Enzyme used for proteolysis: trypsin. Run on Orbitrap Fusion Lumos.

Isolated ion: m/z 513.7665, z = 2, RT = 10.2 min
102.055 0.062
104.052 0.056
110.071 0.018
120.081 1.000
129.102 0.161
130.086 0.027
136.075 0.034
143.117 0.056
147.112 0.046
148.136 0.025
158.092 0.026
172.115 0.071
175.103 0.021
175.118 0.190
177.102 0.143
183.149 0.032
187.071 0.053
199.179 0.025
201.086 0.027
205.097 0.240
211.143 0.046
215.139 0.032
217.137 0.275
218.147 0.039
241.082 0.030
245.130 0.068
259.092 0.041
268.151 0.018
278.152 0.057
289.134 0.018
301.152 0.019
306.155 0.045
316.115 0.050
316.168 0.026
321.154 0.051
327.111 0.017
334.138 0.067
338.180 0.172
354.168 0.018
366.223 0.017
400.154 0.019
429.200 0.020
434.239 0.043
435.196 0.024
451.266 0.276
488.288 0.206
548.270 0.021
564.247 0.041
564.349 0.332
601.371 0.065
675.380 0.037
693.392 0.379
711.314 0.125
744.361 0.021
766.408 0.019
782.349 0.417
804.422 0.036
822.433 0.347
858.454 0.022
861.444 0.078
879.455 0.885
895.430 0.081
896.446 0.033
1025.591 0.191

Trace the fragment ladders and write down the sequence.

A precursor at m/z 513.7665 with charge 2+ means a neutral mass of 1025.518 Da.

y series from the C-terminal end, starting value H2O + H+ (19.018):
y1 175.118: +156.100 = R
y2 338.180: +163.062 = Y
y3 451.266: +113.086 = L/I
y4 564.349: +113.083 = L/I
y5 693.392: +129.043 = E
y6 822.433: +129.041 = E
y7 879.455: +57.022 = G
From the end of the y ladder to the whole peptide (MH+): 147.07 = F

b ions read from the N-terminal end; the starting point is a proton (1.007):
b2 205.097: +204.090 = a gap that may be F + G (this step gives no order)
b3 334.138: +129.041 = E

Sequence matched: FGEEILYR (theoretical mass 1025.518 Da). Note that the steps do not separate L from I.

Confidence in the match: high
What each peak is: 102.055: imm(E), 120.081: imm(F), 136.075: imm(Y), 158.092: y1-NH3, 175.118: y1, 177.102: a2, 187.071: GE internal, 205.097: b2, 241.082: EE-H2O internal, 259.092: EE internal, 316.115: GEE internal, 321.154: y2-NH3, 334.138: b3, 338.180: y2, 429.200: GEEI internal, 434.239: y3-NH3, 451.266: y3, 564.349: y4, 675.380: y5-H2O, 693.392: y5, 804.422: y6-H2O, 822.433: y6, 861.444: y7-H2O, 879.455: y7